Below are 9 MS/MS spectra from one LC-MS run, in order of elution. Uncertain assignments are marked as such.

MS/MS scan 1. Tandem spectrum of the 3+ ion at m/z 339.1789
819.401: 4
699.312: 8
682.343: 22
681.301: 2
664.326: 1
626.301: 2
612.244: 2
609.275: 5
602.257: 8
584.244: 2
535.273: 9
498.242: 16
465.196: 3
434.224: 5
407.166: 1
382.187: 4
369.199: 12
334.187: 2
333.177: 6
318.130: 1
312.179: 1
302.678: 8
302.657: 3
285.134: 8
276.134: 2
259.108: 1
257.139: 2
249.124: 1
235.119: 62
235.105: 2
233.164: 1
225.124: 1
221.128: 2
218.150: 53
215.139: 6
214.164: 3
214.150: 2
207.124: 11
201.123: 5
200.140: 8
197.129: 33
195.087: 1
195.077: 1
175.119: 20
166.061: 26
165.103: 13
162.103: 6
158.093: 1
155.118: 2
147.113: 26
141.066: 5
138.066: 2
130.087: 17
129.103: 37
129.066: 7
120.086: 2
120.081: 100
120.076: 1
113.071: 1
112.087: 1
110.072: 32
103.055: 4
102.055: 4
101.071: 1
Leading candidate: VPHFTTDAK, near certain, 99%
PTMs: none; Molecular formula: C46H70N12O14; Order taken from the database: V1-P2
Annotation:
mz,ion
147.113,y1+
218.150,y2+
333.177,y3+
434.224,y4+
535.273,y5+
682.343,y6+
819.401,y7+
197.129,b2+
334.187,b3+
129.103,y1-H2O+
130.087,y1-NH3+
200.140,y2-H2O+
201.123,y2-NH3+
664.326,y6-H2O+
207.124,internal PH-CO
221.128,internal FT-CO
235.119,internal PH
249.124,internal FT
257.139,internal HF-CO
285.134,internal HF
318.130,internal TTD
382.187,internal PHF
465.196,internal FTTD
699.312,internal PHFTTD
110.072,H immonium
120.081,F immonium

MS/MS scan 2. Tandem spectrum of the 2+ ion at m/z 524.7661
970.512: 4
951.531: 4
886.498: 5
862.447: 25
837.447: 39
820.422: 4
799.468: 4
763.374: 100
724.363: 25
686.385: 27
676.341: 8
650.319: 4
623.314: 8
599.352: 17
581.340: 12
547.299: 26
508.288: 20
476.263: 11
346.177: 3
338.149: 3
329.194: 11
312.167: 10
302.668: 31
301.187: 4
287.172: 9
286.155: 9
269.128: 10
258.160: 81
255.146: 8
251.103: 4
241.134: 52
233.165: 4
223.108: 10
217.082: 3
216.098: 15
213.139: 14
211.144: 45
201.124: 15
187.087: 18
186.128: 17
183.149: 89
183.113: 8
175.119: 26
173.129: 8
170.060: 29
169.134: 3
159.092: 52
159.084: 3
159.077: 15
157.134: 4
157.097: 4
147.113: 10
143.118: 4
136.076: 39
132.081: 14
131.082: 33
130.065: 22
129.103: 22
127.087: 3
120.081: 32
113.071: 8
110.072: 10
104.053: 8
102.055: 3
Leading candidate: WVSEAFGPR, near certain, 99%
PTMs: none; Molecular formula: C49H69N13O13; Order taken from the database: G7-P8
Annotation:
mz,ion
175.119,y1+
329.194,y3+
476.263,y4+
547.299,y5+
676.341,y6+
763.374,y7+
862.447,y8+
286.155,b2+
255.146,y2-NH3+
312.167,y3-NH3+
258.160,a2+
102.055,E immonium
120.081,F immonium
159.092,W immonium

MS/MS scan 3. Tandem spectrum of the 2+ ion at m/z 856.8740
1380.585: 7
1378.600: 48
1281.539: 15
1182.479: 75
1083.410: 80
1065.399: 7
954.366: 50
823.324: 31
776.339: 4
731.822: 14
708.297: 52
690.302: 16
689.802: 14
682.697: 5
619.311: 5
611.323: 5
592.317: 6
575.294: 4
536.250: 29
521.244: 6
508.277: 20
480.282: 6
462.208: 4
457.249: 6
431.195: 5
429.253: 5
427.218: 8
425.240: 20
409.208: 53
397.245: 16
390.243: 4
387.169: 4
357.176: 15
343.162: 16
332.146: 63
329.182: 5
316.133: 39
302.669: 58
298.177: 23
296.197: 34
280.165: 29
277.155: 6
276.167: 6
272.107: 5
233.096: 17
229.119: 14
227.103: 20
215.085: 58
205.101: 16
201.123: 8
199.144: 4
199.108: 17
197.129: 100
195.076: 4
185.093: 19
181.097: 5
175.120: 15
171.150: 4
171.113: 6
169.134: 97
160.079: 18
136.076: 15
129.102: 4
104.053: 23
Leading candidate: unknown

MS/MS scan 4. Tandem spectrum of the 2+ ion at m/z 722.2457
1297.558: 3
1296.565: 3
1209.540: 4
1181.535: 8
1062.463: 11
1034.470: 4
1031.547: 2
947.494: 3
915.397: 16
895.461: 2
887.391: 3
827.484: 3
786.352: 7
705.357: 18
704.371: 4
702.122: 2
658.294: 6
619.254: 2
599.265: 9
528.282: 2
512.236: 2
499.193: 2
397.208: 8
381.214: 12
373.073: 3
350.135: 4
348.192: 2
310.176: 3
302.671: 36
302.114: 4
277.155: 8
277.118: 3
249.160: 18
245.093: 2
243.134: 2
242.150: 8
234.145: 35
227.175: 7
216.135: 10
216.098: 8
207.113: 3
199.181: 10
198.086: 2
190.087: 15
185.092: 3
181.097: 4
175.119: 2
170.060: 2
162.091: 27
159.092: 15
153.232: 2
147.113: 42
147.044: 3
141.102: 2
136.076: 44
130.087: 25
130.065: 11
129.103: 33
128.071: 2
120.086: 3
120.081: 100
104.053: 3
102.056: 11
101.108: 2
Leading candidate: none found

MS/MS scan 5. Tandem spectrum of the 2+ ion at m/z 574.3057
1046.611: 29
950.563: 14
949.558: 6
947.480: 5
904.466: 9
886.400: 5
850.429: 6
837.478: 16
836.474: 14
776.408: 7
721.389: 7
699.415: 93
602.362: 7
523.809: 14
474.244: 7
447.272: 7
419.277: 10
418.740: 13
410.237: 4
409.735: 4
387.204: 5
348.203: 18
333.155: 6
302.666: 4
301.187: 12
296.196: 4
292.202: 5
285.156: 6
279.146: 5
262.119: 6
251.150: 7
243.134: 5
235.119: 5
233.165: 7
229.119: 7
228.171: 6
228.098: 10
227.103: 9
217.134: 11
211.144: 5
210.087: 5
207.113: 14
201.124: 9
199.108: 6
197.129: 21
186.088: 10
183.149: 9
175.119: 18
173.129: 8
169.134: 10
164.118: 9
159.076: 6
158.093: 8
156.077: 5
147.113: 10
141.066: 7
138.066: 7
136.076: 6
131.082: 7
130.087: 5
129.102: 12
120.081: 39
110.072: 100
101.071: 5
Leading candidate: LSPEDFALQK, likely, 70%; other, long shot, 30%
Annotation:
mz,ion
147.113,y1+
721.389,y6+
850.429,y7+
947.480,y8+
474.244,y8++
201.124,b2+
129.102,y1-H2O+
130.087,y1-NH3+
173.129,a2+
101.071,Q immonium
120.081,F immonium

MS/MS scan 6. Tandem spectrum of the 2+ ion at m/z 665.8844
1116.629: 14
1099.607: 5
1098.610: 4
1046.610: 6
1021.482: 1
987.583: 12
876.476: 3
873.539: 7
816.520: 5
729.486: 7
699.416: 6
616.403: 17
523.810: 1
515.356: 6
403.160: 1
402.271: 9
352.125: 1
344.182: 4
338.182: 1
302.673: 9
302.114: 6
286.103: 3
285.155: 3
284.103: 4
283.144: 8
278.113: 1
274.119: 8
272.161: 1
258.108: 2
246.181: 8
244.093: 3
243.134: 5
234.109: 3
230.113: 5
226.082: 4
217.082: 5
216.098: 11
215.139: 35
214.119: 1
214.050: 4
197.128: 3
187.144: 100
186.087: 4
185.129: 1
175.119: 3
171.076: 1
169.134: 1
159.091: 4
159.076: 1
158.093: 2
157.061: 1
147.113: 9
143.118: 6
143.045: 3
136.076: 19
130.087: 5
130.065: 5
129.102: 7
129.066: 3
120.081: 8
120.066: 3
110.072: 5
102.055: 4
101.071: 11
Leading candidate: TIENGISIEVKK, very likely, 90%
PTMs: none; Molecular formula: C58H103N15O20; Order taken from the database: T1-I2, I6-S7, I8-K11
Annotation:
mz,ion
147.113,y1+
616.403,y5+
816.520,y7+
873.539,y8+
987.583,y9+
1116.629,y10+
215.139,b2+
344.182,b3+
129.102,y1-H2O+
130.087,y1-NH3+
1098.610,y10-H2O+
1099.607,y10-NH3+
197.128,b2-H2O+
187.144,a2+
216.098,internal EN-CO
226.082,internal EN-H2O
243.134,internal IE
244.093,internal EN
285.155,internal NGI
102.055,E immonium

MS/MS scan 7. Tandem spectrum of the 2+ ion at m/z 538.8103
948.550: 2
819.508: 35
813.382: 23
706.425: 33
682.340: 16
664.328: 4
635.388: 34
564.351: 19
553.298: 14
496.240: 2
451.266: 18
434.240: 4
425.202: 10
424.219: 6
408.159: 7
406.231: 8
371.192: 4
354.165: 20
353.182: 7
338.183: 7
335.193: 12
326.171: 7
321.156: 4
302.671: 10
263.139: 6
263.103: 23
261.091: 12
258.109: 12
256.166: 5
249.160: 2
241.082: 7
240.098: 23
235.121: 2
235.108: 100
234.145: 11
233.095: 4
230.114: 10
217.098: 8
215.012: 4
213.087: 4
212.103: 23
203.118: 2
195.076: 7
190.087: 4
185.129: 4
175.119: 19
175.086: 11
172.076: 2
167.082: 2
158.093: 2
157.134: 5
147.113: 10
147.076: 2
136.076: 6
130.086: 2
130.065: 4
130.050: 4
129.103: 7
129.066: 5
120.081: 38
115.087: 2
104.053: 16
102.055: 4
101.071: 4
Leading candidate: EQLAAILYR, very likely, 95%
PTMs: none; Molecular formula: C49H81N13O14; Order taken from the database: E1-Q2
Annotation:
mz,ion
175.119,y1+
338.183,y2+
451.266,y3+
564.351,y4+
635.388,y5+
706.425,y6+
819.508,y7+
258.109,b2+
371.192,b3+
158.093,y1-NH3+
321.156,y2-NH3+
434.240,y3-NH3+
240.098,b2-H2O+
241.082,b2-NH3+
353.182,b3-H2O+
354.165,b3-NH3+
424.219,b4-H2O+
425.202,b4-NH3+
496.240,b5-NH3+
102.055,a1+
230.114,a2+
256.166,internal LAA
101.071,Q immonium
136.076,Y immonium

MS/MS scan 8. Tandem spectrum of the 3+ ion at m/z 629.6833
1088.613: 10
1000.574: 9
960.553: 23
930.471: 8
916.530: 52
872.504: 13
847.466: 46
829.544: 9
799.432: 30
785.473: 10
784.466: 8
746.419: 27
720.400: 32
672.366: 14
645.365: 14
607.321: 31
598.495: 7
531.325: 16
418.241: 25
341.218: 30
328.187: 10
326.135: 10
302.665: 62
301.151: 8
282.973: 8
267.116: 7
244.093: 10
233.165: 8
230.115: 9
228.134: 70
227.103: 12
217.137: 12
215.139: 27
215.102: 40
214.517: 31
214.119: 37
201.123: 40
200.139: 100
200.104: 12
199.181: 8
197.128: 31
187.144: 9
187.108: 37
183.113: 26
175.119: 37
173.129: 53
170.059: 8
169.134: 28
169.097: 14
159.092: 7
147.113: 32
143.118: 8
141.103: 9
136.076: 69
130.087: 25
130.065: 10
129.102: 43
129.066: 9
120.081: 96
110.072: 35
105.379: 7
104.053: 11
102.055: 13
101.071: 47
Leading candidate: NLLSAQTAQITTNLTAAR, near certain, 99%
PTMs: none; Molecular formula: C79H139N25O28; Order taken from the database: N1-L2, S4-A8, T15-A17
Annotation:
mz,ion
175.119,y1+
418.241,y4+
531.325,y5+
645.365,y6+
746.419,y7+
847.466,y8+
960.553,y9+
1088.613,y10+
228.134,b2+
341.218,b3+
799.432,b8+
200.139,a2+
301.151,internal AQT
101.071,Q immonium

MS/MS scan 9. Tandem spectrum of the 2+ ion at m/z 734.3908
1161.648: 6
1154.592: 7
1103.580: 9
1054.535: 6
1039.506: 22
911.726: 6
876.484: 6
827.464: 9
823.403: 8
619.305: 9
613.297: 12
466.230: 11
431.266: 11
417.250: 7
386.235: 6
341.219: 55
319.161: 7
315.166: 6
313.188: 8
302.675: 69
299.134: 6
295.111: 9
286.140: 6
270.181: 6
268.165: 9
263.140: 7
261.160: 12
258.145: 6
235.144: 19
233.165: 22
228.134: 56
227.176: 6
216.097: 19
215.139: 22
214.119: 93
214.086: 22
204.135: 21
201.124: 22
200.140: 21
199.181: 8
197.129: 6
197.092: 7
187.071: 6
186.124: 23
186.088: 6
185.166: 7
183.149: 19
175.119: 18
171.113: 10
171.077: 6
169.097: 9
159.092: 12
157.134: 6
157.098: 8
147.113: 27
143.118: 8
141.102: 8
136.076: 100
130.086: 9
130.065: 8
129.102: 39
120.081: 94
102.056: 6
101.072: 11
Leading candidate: not identified

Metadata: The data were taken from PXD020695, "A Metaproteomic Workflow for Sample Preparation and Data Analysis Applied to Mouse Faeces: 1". Methodological study of metaproteomics on mouse faeces, assessing sample preparation (with or without low speed centrifugation to remove debris) and data analysis strategies such as metagenome-derived versus single-organism databases and one- versus two-step searches. Metaproteome results are compared with metagenome taxonomy and function. Recorded for this sample: organism: mouse gut metagenome; material: faeces. Protease used: trypsin. Spectra were recorded on Q Exactive HF using HCD fragmentation.